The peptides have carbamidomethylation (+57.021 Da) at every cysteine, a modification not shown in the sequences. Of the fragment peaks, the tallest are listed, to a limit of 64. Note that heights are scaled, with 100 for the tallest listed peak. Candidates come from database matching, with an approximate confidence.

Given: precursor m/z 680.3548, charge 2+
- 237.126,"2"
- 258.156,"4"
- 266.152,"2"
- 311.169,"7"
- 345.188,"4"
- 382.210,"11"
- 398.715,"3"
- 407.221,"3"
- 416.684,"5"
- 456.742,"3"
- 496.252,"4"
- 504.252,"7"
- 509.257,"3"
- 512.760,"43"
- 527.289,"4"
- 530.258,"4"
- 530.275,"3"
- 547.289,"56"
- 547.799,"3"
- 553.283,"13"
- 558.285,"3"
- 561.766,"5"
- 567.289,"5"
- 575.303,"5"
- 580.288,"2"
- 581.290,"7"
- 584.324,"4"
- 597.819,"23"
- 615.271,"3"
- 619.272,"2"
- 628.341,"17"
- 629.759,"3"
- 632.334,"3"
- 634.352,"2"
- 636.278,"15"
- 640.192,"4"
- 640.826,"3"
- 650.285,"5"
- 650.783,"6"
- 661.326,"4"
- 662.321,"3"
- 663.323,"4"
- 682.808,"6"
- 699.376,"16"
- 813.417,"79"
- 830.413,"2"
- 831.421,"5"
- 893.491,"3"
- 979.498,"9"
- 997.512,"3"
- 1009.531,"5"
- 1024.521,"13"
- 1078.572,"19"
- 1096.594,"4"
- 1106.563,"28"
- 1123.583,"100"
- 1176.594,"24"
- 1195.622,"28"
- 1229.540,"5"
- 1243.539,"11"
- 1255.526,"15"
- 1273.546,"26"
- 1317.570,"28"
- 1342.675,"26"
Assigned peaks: {"237.126": "y2 +AF", "547.289": "y5 +PNV", "661.326": "y6 +N", "831.421": "y8 +VA", "258.156": "b2 +TR", "345.188": "b3 +S", "628.341": "b6 +PSV", "699.376": "b7 +A", "813.417": "b8 +N", "407.221": "b8(2+)", "1024.521": "b10 +PN", "512.760": "b10(2+)", "1123.583": "b11 +V", "597.819": "b12(2+) +A", "530.258": "y5-17", "997.512": "y10-18", "504.252": "b10-17(2+)", "1106.563": "b11-17", "553.283": "b11-18(2+)", "1176.594": "b12-18", "311.169": "internal PNV", "382.210": "internal VANP"}
Proposed sequence: TRSPSVANPNVAF (99%)
PTMs: none | Chemical formula: C59H94N18O19 | Monoisotopic mass: 1358.6943 Da | Precursor error: +0.6 ppm | Bond coverage: 9 of 12 | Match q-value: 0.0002 | Protein match: Vitamin B12 receptor (CCNA_01826, A0A0H3C7I0) | Residues whose order the peaks leave open: T1-R2, P4-S5, P9-N10

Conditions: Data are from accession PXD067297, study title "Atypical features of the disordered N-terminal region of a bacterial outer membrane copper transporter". Sample source (organism): Caulobacter vibrioides NA1000. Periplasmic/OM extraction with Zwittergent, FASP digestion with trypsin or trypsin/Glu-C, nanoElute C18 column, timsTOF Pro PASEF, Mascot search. Sample details: strain: NA1000; medium: PYE. Enzymatic digestion was performed using trypsin. Instrument = timsTOF Pro.